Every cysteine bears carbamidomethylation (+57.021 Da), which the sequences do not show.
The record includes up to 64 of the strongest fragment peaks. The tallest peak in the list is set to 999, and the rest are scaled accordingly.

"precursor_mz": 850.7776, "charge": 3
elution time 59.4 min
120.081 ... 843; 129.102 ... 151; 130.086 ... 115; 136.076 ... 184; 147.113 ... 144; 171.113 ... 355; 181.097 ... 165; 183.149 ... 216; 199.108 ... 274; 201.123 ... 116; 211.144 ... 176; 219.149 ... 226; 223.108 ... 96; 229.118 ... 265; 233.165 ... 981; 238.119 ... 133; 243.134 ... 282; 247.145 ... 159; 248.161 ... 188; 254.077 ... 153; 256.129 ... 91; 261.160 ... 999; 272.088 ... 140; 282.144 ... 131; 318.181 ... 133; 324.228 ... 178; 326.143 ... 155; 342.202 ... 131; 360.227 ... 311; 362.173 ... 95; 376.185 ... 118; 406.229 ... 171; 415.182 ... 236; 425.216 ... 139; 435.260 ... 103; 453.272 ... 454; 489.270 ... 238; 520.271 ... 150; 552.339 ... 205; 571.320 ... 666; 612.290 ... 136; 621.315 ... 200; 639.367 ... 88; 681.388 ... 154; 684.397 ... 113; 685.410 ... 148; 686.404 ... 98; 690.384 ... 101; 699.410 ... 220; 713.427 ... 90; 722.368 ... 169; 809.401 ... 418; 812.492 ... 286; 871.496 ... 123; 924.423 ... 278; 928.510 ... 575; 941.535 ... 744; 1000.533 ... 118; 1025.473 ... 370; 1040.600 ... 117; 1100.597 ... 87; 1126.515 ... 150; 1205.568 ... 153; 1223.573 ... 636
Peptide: LFVEPILEVSSLPTTN[Deamidated]STTNSATK
Est. probability: 99%
Chemical formula: C112H184N26O41
Theoretical neutral mass: 2549.3112 Da
Error: -0.1 ppm
Cleavages seen: 18 of 23
Protein match: Plasma protease C1 inhibitor (SERPING1, P05155)
Residues the ladder does not order: L1-F2, P5-I6, S10-L12, S21-A22
Fragment ions:
mz,ion
120.081,imm(F)
129.102,y1-H2O
130.086,y1-NH3
147.113,y1
171.113,int PT-CO
181.097,int PT-H2O
183.149,int PI-CO
199.108,int PT
201.123,int SL
211.144,int PI
219.149,int FV-CO
229.118,int VE
233.165,a2
243.134,int LE
247.145,int FV
248.161,y2
261.160,b2
324.228,int PIL
342.202,int LEV
360.227,b3
376.185,int FVE
406.229,y4
415.182,int PTTN[Deamidated]
453.272,int EPIL
489.270,b4
520.271,y5
552.339,int PILEV
612.290,y12 2+
621.315,y6
639.367,int PILEVS
681.388,b6-H2O
699.410,b6
722.368,y7
809.401,y8
812.492,b7
924.423,y9
941.535,b8
1025.473,y10
1040.600,b9
1126.515,y11
1205.568,y12-H2O
1223.573,y12

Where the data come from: Source organism: Homo sapiens. Dissociation method: HCD.